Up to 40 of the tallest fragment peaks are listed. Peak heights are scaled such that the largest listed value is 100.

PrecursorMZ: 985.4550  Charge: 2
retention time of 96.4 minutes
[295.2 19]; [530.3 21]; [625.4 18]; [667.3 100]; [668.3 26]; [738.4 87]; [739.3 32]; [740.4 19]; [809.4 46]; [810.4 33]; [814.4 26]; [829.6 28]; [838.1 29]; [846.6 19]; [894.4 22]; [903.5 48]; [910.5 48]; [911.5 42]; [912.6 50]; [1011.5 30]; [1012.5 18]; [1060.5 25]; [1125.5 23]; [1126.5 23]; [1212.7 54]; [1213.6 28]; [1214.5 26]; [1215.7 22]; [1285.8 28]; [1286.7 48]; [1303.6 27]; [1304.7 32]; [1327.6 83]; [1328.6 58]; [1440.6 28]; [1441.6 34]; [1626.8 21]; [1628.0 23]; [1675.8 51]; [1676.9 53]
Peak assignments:
- y2, 295.2
- y5, 667.3
- y6, 738.4
- y7, 809.4
- y8, 910.5
- y9, 1011.5
- y10, 1125.5
- y11, 1212.7
- y12, 1327.6
- y13, 1440.6
- y14, 1626.8
- b4, 530.3
- b9, 1060.5
- b12, 1303.6
- b15, 1675.8
- b5-H2O, 625.4
- b12-H2O, 1285.8
- b12-NH3, 1286.7
- y5 13C, 668.3
- y6 13C, 739.3
- y9 13C, 1012.5
- y11 13C, 1213.6
- y12 13C, 1328.6
- y14 13C, 1628.0
- b15 13C, 1676.9
ID: TIEWLDSNTTAAKDEFE [99%]
Modifications: none
Theoretical neutral mass: 1968.8953 Da
Mass error: +0.1 ppm
Bonds covered: 11 of 16
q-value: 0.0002
Species: Schizosaccharomyces pombe
Measured neutral mass: 1968.895 Da
Residues the ladder does not order: T1-E3, K13-E15, F16-E17

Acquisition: The sample originates from Schizosaccharomyces pombe OY26. The digest was prepared with Glu-C. Setup: LTQ Orbitrap Elite, CID. Fragment masses are of low resolution, good to about 0.5 m/z.